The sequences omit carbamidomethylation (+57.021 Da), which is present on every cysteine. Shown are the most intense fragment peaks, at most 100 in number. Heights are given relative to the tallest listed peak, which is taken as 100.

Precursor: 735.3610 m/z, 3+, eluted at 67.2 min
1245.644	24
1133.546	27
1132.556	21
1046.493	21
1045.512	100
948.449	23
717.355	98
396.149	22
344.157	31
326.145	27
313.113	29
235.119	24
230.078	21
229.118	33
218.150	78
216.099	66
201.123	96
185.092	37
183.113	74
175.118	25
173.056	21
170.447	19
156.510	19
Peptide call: LDGGTTAAGSQISPHFDSMLAK (prob. 90%)
Mods: none
Chemical formula: C94H150N26O33S
Calculated monoisotopic mass: 2203.0579 Da
Bonds covered: 6 of 21
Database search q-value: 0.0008
Precursor neutral mass: 2203.061 Da
Annotated peaks:
int(DG): 173.056
int(SP): 185.092
a2: 201.123
int(SQ): 216.099
y2: 218.150
b2: 229.118
int(DGG): 230.078
int(PH): 235.119
int(AGSQ): 344.157
y8: 948.449
y9: 1045.512
y10: 1132.556
y11: 1245.644

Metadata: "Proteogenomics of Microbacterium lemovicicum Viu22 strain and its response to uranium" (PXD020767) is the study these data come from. Taxon: Microbacterium sp. LEw-1055. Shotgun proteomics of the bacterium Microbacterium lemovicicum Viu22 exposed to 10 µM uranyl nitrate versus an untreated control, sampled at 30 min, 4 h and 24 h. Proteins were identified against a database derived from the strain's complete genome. The sample: strain: Viu22. The protease used was trypsin. MS instrument: Q Exactive HF.